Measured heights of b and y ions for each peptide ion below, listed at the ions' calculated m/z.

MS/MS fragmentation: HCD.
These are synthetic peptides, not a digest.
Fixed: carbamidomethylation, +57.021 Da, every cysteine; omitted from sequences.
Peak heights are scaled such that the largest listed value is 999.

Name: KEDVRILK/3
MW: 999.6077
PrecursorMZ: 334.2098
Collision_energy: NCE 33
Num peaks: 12
147.113 999 y1
260.197 333 y2
314.674 451 b5(2+)
314.729 803 y5(2+)
373.172 196 b3
373.281 98 y3
427.758 216 b7(2+)
436.764 137 y7(2+)
529.382 372 y4
628.341 118 b5
628.450 392 y5
743.477 372 y6

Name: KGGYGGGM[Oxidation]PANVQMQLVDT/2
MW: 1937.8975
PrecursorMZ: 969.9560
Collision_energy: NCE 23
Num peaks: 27
235.092 40 y2
334.161 30 y3
406.208 40 b4
447.245 50 y4
463.230 20 b5
520.251 20 b6
553.258 40 b12(2+)
575.304 80 y5
577.273 30 b7
617.288 100 b13(2+)
682.808 150 b14(2+)
706.344 40 y6
724.308 250 b8
746.837 539 b15(2+)
803.379 999 b16(2+)
834.403 50 y7
852.913 500 b17(2+)
892.398 70 b10
910.427 210 b18(2+)
933.471 10 y8
1006.441 60 b11
1105.510 160 b12
1215.604 50 y11
1233.568 100 b13
1364.609 70 b14
1492.667 30 b15
1605.751 10 b16

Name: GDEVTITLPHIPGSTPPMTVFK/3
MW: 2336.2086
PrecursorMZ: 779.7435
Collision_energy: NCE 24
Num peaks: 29
173.056 220 b2
294.181 40 y2
302.098 649 b3
393.250 10 y3
401.167 240 b4
410.225 70 y7(2+)
494.297 10 y4
502.214 170 b5
581.302 140 y11(2+)
615.298 80 b6
637.844 30 y12(2+)
706.374 40 y13(2+)
716.346 30 b7
722.391 20 y6
754.900 539 y14(2+)
811.442 210 y15(2+)
819.443 130 y7
829.430 20 b8
861.966 599 y16(2+)
918.508 380 y17(2+)
920.491 20 y8
969.032 999 y18(2+)
1018.566 130 y19(2+)
1064.544 20 y10
1083.087 20 y20(2+)
1161.597 529 y11
1176.626 30 b11
1274.681 30 y12
1508.793 30 y14

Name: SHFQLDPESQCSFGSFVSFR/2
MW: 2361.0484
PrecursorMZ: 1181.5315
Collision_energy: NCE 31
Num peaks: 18
175.119 130 y1
225.098 759 b2
372.167 529 b3
409.219 110 y3
500.225 350 b4
613.309 110 b5
655.356 40 y5
728.336 380 b6
799.410 50 y7
946.478 30 y8
1033.510 60 y9
1193.541 40 y10
1321.599 50 y11
1408.631 130 y12
1537.674 60 y13
1634.727 999 y14
1749.754 190 y15
1990.896 50 y17

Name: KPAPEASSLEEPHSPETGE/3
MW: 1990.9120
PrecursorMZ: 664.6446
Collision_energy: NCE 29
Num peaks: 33
148.060 989 y1
205.082 999 y2
226.155 120 b2
297.192 170 b3
297.666 10 b6(2+)
306.130 340 y3
341.182 10 b7(2+)
394.245 10 b4
427.188 20 y8(2+)
441.240 20 b9(2+)
505.761 50 b10(2+)
523.287 70 b5
532.225 90 y5
570.283 40 b11(2+)
594.325 110 b6
612.773 10 y11(2+)
619.257 50 y6
681.357 90 b7
687.338 160 b13(2+)
730.854 240 b14(2+)
756.316 50 y7
768.389 290 b8
779.381 40 b15(2+)
843.902 260 b16(2+)
853.369 200 y8
881.473 180 b9
894.426 90 b17(2+)
922.937 80 b18(2+)
982.411 60 y9
1010.515 110 b10
1111.454 70 y10
1139.558 150 b11
1373.670 20 b13

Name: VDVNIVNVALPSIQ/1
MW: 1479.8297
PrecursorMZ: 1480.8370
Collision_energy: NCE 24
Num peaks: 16
428.214 10 b4
444.245 260 y4
541.298 100 b5
557.329 180 y5
628.366 40 y6
640.366 90 b6
727.435 30 y7
754.409 180 b7
841.478 90 y8
853.478 410 b8
924.515 529 b9
940.546 20 y9
1037.599 999 b10
1134.652 20 b11
1221.684 20 b12
1334.768 60 b13

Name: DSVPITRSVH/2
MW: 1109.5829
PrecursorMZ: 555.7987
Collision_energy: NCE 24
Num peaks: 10
156.077 140 y1
203.066 60 b2
302.135 30 b3
405.235 999 y7(2+)
454.769 80 y8(2+)
498.278 60 y4
599.326 30 y5
712.410 20 y6
809.463 480 y7
955.521 90 b9

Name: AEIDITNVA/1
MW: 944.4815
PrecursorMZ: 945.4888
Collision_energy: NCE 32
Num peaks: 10
189.123 40 y2
201.087 759 b2
303.166 20 y3
314.171 210 b3
404.214 30 y4
429.198 999 b4
542.282 170 b5
643.330 140 b6
757.373 60 b7
856.441 110 b8

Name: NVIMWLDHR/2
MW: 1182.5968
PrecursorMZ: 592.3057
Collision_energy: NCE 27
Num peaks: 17
175.119 90 y1
214.119 999 b2
312.178 460 y2
327.203 559 b3
363.688 70 y5(2+)
427.205 130 y3
429.208 120 y6(2+)
458.243 110 b4
485.750 490 y7(2+)
535.284 80 y8(2+)
540.289 390 y4
644.323 60 b5
726.368 689 y5
757.407 20 b6
857.409 969 y6
970.493 949 y7
1009.492 10 b8

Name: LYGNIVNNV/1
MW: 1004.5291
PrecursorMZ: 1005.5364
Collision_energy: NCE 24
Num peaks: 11
346.172 140 y3
445.241 300 y4
448.219 360 b4
558.325 70 y5
561.303 709 b5
660.372 999 b6
672.367 70 y6
729.389 370 y7
774.414 410 b7
888.457 490 b8
892.452 110 y8

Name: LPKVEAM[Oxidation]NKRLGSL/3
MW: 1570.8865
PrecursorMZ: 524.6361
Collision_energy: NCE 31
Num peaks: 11
132.102 57 y1
211.144 114 b2
339.239 29 b3
467.761 29 y8(2+)
545.341 57 y5
567.800 171 y10(2+)
617.335 713 y11(2+)
681.382 942 y12(2+)
720.903 57 b13(2+)
729.909 999 y13(2+)
787.478 57 y7